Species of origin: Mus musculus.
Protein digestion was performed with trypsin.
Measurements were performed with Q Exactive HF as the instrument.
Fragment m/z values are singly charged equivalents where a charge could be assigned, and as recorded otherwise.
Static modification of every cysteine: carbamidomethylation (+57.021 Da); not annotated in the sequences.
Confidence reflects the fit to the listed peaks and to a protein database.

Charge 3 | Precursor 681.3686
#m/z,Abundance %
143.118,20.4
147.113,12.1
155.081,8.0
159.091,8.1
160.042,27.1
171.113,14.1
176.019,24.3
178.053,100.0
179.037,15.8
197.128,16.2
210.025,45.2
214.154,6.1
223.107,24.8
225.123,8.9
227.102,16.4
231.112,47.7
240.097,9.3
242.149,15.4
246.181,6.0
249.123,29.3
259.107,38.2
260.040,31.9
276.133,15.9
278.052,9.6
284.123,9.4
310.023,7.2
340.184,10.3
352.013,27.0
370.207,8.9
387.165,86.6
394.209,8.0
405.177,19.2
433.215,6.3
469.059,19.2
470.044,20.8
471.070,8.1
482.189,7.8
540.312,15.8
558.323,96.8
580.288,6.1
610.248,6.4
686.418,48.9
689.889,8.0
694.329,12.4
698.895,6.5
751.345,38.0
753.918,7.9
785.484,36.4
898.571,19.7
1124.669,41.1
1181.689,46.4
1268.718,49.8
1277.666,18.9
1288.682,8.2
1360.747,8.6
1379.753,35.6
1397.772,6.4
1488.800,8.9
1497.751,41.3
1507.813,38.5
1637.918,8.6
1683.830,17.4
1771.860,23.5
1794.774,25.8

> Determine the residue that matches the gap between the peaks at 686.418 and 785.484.
Observed 99.066, residue mass 99.068, matched to valine (V).

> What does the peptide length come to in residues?
19 residues in total.

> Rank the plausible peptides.
EFQLQQSGPELVKPGASVK (confident, 99%)

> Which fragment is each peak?
147.11 y1
155.08 GP internal
214.15 QL-CO internal
227.10 PE internal
242.15 QL internal
246.18 y2
249.12 a2
259.11 b2-H2O
276.13 FQ internal
284.12 GPE internal
340.18 PEL internal
370.21 QLQ internal
387.17 b3-H2O
405.18 b3
540.31 y6-H2O
558.32 y6
686.42 y7
689.89 y14-H2O++
698.90 y14++
753.92 y15-H2O++
785.48 y8
898.57 y9
1124.67 y11
1181.69 y12
1268.72 y13
1379.75 y14-NH3
1507.81 y15-NH3
1637.92 y16

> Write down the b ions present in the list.
b3.

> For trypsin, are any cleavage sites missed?
No missed sites.

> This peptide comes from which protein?
Immunoglobulin heavy variable 1-39 (Ighv1-39, A0A075B5V5), residues 20 to 38.

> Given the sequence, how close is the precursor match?
The error is -0.2 ppm relative to the theoretical m/z of 681.3687.